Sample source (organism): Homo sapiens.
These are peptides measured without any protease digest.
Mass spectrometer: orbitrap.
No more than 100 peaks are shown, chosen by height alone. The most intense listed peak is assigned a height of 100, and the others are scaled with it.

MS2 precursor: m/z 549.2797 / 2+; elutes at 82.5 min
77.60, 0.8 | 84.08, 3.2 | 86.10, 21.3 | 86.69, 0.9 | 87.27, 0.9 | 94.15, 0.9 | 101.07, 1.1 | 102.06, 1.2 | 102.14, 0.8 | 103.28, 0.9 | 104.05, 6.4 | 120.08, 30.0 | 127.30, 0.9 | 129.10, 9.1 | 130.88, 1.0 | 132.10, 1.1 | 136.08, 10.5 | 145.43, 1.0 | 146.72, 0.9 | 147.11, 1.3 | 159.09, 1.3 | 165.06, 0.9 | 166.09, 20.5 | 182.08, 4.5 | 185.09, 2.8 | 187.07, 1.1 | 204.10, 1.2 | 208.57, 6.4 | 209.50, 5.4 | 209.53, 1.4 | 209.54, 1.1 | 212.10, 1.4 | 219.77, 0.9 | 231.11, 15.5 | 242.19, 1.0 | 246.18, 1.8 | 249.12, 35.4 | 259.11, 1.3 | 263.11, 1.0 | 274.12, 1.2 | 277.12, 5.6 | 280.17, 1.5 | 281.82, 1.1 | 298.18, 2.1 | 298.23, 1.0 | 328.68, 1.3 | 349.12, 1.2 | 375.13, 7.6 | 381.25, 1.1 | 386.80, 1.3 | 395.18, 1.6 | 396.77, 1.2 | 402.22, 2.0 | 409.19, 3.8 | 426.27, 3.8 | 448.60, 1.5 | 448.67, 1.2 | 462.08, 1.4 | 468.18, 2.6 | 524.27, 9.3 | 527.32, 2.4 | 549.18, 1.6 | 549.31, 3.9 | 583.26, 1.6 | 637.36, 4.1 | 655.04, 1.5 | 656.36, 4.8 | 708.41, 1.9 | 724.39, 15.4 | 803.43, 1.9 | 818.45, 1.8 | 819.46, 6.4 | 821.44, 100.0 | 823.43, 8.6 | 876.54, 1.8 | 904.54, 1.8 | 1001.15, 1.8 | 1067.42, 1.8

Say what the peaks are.
84.08 -> immonium K-NH3, 86.10 -> immonium L/I, 102.06 -> a1, 120.08 -> immonium F, 166.09 -> y1, 185.09 -> internal-PS, 242.19 -> internal-IK, 249.12 -> a2, 259.11 -> b2-H2O, 277.12 -> b2, 280.17 -> internal-PSI-H2O, 298.18 -> internal-PSI, 402.22 -> b7 2+, 426.27 -> internal-PSIK, 524.27 -> y4, 527.32 -> internal-PSIKT, 637.36 -> y5, 656.36 -> internal-PSIKTE, 724.39 -> y6, 803.43 -> b7, 821.44 -> y7

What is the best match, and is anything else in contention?
* EFPSIKTEF 99%

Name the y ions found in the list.
y1, y4, y5, y6 and y7.